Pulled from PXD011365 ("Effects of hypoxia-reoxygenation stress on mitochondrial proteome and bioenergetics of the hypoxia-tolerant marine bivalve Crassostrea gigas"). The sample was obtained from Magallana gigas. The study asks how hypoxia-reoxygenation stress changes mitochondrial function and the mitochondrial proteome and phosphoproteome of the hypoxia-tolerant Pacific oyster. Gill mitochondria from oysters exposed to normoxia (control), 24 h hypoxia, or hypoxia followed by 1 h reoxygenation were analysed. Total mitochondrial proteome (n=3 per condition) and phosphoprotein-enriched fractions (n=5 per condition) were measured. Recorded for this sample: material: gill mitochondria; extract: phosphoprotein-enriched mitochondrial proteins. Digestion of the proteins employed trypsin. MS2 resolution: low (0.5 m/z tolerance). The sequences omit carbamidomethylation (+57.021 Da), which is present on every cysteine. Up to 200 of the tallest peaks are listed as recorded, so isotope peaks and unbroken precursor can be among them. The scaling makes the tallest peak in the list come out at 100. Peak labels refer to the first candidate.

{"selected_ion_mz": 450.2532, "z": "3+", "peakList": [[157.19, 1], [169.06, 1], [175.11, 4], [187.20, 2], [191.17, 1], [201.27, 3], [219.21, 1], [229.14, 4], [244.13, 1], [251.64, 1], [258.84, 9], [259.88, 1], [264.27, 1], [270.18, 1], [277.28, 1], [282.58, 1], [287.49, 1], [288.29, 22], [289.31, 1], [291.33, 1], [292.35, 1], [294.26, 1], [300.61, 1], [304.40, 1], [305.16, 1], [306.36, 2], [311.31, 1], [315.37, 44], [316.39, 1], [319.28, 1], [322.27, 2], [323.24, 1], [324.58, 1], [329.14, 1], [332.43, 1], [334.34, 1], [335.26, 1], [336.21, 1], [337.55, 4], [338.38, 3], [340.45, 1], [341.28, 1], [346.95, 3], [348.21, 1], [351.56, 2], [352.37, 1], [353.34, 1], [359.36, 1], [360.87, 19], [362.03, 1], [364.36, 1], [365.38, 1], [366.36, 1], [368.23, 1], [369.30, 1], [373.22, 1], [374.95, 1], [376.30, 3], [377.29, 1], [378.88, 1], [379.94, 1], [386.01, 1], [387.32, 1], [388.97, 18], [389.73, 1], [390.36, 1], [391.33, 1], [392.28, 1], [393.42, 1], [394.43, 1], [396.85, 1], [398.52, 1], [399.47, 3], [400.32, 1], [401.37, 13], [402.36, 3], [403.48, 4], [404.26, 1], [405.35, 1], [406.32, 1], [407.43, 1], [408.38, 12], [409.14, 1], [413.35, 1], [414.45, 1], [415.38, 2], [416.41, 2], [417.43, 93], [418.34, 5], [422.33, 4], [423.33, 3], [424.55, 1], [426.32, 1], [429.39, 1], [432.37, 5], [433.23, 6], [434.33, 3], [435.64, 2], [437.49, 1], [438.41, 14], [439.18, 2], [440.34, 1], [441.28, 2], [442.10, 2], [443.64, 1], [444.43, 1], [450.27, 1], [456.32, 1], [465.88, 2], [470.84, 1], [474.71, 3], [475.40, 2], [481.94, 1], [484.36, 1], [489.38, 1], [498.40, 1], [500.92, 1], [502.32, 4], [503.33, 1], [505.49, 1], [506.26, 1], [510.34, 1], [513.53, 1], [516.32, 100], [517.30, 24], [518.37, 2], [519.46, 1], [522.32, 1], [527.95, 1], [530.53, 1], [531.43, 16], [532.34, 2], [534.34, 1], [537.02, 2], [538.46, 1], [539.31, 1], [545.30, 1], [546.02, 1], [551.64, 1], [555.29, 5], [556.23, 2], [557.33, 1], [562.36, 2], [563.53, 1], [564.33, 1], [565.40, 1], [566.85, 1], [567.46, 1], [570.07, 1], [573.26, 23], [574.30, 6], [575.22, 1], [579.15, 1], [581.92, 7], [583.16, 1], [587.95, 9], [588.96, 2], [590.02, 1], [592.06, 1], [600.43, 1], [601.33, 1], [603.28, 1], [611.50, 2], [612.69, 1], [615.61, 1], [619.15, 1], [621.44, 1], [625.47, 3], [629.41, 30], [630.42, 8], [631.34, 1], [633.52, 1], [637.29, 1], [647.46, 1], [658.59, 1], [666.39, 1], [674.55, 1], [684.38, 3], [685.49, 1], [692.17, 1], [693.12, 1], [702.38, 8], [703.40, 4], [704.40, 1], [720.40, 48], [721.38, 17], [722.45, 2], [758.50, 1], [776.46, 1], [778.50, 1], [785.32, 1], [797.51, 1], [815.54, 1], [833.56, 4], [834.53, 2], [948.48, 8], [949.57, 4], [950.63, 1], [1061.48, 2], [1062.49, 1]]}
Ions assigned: 175.11 (y1), 201.27 (y3 2+), 258.84 (y4 2+), 288.29 (y2), 315.37 (y5 2+), 360.87 (b7 2+), 388.97 (y6 2+), 401.37 (y3), 402.36 (y3 M+1), 408.38 (b8-H2O 2+), 417.43 (b8 2+), 474.71 (b9 2+), 502.32 (b5), 503.33 (b5 M+1), 516.32 (y4), 517.30 (y4 M+1), 531.43 (b10 2+), 555.29 (b6-H2O), 556.23 (b6-H2O M+1), 573.26 (b6), 574.30 (b6 M+1), 581.92 (y10 2+), 587.95 (b11 2+), 625.47 (y11 2+), 629.41 (y5), 630.42 (y5 M+1), 702.38 (b7-H2O), 703.40 (b7-H2O M+1), 720.40 (b7), 721.38 (b7 M+1), 833.56 (b8), 834.53 (b8 M+1), 948.48 (b9), 949.57 (b9 M+1)
Best match: VSSLDAFLDLIR
Confidence in the match: 0.99
Modified residues: none
Monoisotopic mass: 1347.7398 Da
Error: -1.5 ppm
Explained intensity: 75%
Backbone bonds with an ion: 9 of 11
Measured neutral mass: 1347.738 Da